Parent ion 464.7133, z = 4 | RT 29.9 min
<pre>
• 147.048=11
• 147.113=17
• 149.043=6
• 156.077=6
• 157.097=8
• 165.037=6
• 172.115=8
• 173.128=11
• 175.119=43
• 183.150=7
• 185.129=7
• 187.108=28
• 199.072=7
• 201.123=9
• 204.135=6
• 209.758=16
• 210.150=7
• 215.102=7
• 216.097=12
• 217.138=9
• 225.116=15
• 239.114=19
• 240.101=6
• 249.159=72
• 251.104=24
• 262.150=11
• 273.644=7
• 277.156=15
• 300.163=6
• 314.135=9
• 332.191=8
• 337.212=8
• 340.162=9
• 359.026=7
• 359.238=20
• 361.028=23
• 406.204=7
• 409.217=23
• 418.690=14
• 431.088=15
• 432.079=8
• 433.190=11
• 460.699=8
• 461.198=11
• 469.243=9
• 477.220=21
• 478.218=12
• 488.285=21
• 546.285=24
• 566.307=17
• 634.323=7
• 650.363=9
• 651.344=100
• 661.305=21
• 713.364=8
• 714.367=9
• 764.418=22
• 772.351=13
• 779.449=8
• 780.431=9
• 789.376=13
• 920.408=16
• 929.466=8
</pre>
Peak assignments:
- y1, 175.119
- y2, 262.150
- y3, 409.217
- y4, 546.285
- y4²⁺, 273.644
- y5, 661.305
- y6, 789.376
- y7, 920.408
- y7²⁺, 460.699
- b2, 240.101
- y6-NH3, 772.351
ID: (-17.03)-QQTHMLDVMQDHFSR
Confidence: 99%
Runners-up: none close
Precursor mass error: +5.4 ppm; Bonds covered: 8 of 14; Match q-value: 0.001; Protein: Clusterin (CLU, P10909); Protein positions: 168-182; Organism: Homo sapiens; Neutral mass: 1854.824 Da; Residues the ladder does not order: Q1-Q2, T3-V8

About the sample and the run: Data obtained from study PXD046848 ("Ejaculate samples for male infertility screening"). Derived from Homo sapiens. Sample conditions: material: whole ejaculate; clinical group: healthy normozoospermic fertile. Protein digestion was performed with trypsin. Instrument used: Q Exactive HF.